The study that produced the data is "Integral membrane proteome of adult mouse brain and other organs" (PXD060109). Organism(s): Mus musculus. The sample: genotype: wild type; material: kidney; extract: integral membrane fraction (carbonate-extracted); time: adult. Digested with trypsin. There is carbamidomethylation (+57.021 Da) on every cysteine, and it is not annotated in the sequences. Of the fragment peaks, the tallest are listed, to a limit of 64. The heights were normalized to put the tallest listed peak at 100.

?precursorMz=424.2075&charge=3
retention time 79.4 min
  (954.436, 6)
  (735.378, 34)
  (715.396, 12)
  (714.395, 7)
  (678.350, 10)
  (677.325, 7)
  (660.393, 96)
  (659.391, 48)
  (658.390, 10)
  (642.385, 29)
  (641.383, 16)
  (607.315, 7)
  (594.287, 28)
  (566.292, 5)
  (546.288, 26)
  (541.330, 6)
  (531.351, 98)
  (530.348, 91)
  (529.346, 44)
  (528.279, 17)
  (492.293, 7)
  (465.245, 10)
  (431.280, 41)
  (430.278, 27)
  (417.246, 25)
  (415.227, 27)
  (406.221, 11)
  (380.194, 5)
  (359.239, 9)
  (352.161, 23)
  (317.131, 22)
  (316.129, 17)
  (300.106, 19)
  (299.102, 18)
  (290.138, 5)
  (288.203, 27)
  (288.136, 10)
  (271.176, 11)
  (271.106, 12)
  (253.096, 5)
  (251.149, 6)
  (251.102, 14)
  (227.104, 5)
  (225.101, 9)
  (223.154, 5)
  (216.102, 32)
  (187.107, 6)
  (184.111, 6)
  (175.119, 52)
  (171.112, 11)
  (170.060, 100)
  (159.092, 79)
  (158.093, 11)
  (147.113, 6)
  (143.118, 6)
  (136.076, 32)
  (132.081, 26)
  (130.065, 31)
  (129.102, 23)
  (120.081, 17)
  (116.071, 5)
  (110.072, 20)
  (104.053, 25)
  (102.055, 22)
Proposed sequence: DVHLEMEEIR
ID confidence: 0.99
Chemical formula: C53H87N15O19S
Precursor error: -1.3 ppm
Intensity explained: 21%
Bond coverage: 7 of 9
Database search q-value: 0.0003
Taxon: Mus musculus
Precursor neutral mass: 1269.601 Da
Stretches of unproven order: D1-H3
Peak annotations: 175.119 = y1 | 288.203 = y2 | 417.246 = y3 | 546.288 = y4 | 677.325 = y5 | 352.161 = b3 | 465.245 = b4 | 594.287 = b5 | 158.093 = y1-17 | 271.176 = y2-17 | 528.279 = y4-18 | 187.107 = a2 | 566.292 = a5 | 102.055 = imm(E) | 104.053 = imm(M) | 110.072 = imm(H)
Likely co-fragmented peptide: WEVAALR/2 at m/z 422.74, with 316.129 = b2 | 359.239 = y3 | 430.278 = y4 | 529.346 = y5 | 658.390 = y6